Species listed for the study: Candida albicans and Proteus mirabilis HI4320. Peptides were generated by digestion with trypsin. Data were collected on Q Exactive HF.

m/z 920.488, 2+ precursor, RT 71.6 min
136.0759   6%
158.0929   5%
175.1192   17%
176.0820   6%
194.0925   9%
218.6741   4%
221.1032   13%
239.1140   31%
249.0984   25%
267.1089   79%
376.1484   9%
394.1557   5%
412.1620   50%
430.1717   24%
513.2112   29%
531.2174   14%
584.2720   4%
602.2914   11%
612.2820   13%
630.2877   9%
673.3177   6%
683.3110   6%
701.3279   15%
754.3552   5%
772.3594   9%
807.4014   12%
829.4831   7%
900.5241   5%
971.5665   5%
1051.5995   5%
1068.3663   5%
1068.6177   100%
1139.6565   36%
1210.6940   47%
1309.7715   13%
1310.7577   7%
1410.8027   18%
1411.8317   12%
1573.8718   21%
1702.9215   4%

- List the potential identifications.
  HEYTVAAPAAGLTAAQIR
Match confidence: 99%
Also possible: -

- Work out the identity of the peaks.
  immonium Y (136.08), y1-17 (158.09), y1 (175.12), a2 (239.11), b2-18 (249.10), b2 (267.11), b3-18 (412.16), b3 (430.17), b4-18 (513.21), b4 (531.22), a5 (602.29), b5-18 (612.28), b5 (630.29), b6-18 (683.31), b6 (701.33), b7-18 (754.36), b7 (772.36), y8 (829.48), y9 (900.52), y10 (971.57), y11-17 (1051.60), y11 (1068.62), y12 (1139.66), y13 (1210.69), y14 (1309.77), y15 (1410.80), y16 (1573.87), y17 (1702.92)

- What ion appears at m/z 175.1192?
  The identity of the m/z 175.1192 peak is y1: the last residue (R), charge 1+.

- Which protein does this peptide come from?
  Adenosine deaminase (add, B4EVZ1, Proteus mirabilis), residues 289 to 306.